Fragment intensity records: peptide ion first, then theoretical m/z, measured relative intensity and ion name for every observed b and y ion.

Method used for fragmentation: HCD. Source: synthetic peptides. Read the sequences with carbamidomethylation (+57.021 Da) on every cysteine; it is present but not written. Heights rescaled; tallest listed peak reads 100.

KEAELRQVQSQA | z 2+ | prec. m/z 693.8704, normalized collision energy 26
258.14,10 b2
305.15,26 y3
433.20,12 y4
541.80,44 b9++
585.32,35 b10++
649.35,100 b11++
660.33,17 y6
816.43,18 y7
929.52,26 y8
954.54,42 b8
1082.60,61 b9
1129.60,51 y10
1169.63,27 b10
1258.64,44 y11

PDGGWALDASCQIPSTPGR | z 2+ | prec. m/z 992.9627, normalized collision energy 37
175.12,10 y1
213.09,12 b2
232.14,1 y2
270.11,14 b3
327.13,20 b4
329.19,36 y3
430.24,5 y4
513.21,13 b5
517.27,6 y5
584.25,22 b6
614.33,100 y6
697.33,6 b7
727.41,11 y7
812.36,8 b8
855.47,7 y8
883.39,2 b9
970.43,1 b10
1015.50,11 y9
1102.53,22 y10
1173.57,35 y11
1258.52,1 b12
1288.59,32 y12
1401.68,24 y13
1472.72,22 y14
1658.80,3 y15
1715.82,1 y16
1772.84,1 y17

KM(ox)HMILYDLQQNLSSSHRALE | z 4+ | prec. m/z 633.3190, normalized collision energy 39
148.06,76 y1
261.14,6 y2
272.62,8 b4++
329.16,18 b5++
385.71,22 b6++
413.20,30 b3
467.24,13 b7++
488.28,27 y4
511.25,6 b12+++
524.75,31 b8++
544.24,43 b4
581.29,7 b9++
621.32,8 y11++
625.34,29 y5
657.32,42 b5
712.37,24 y6
770.41,20 b6
799.40,48 y14++
799.41,48 y7
886.44,100 y8
999.52,28 y9
1113.56,25 y10
1241.62,13 y11

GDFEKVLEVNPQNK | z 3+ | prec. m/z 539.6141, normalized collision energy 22
147.11,2 y1
173.06,14 b2
243.64,18 y4++
261.16,8 y2
300.66,11 y5++
320.12,3 b3
350.19,11 y6++
395.21,2 b7++
449.17,4 b4
459.73,14 b8++
486.27,100 y4
509.27,7 b9++
584.84,6 y10++
600.31,62 y5
649.36,20 y11++
676.33,19 b6
699.38,25 y6
722.89,50 y12++
789.41,15 b7
828.42,8 y7
918.46,62 b8
1017.53,19 b9

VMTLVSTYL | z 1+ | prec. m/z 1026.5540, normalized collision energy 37
231.12,78 b2
295.17,11 y2
332.16,100 b3
445.25,17 b4

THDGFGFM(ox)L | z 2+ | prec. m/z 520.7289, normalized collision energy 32
132.10,18 y1
239.11,28 b2
279.14,24 y2
354.14,8 b3
381.66,5 b7++
411.16,5 b4
558.23,9 b5
615.25,49 b6
762.32,100 b7
909.36,12 b8

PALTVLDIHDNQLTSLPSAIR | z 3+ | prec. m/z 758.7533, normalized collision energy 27
169.10,100 b2
175.12,9 y1
272.17,6 y5++
282.18,53 b3
288.20,2 y2
328.71,1 y6++
359.24,2 y3
383.23,24 b4
422.75,1 y8++
446.27,3 y4
480.78,3 b9++
482.30,16 b5
538.29,6 b10++
543.32,93 y10++
543.32,93 y5
595.31,5 b11++
595.38,5 b6
600.34,1 y11++
656.41,14 y6
659.34,41 b12++
710.41,15 b7
715.89,16 b13++
726.38,23 y13++
743.44,34 y7
766.41,8 b14++
782.93,42 y14++
809.93,4 b15++
823.49,3 b8
840.44,18 y15++
844.49,59 y8
866.47,3 b16++
896.98,44 y16++
946.52,30 y17++
957.57,19 y9
960.55,3 b9
997.04,55 y18++
1053.58,47 y19++
1075.58,1 b10
1085.63,4 y10
1089.10,21 y20++
1189.62,2 b11
1199.67,7 y11
1314.70,9 y12
1317.68,3 b12
1430.76,1 b13
1451.76,6 y13

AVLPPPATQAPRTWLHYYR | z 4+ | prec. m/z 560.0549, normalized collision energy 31
171.11,24 b2
175.12,5 y1
284.20,7 b3
319.66,1 y4++
501.25,4 y3
531.28,1 y12+++
554.95,2 y13+++
587.31,34 y14+++
619.66,100 y15+++
638.30,2 y4
646.34,6 y9++
652.01,37 y16+++
681.86,2 y10++
745.89,2 y11++
796.41,7 y12++
831.93,6 y13++
880.46,39 y14++
928.98,19 y15++
977.51,1 y16++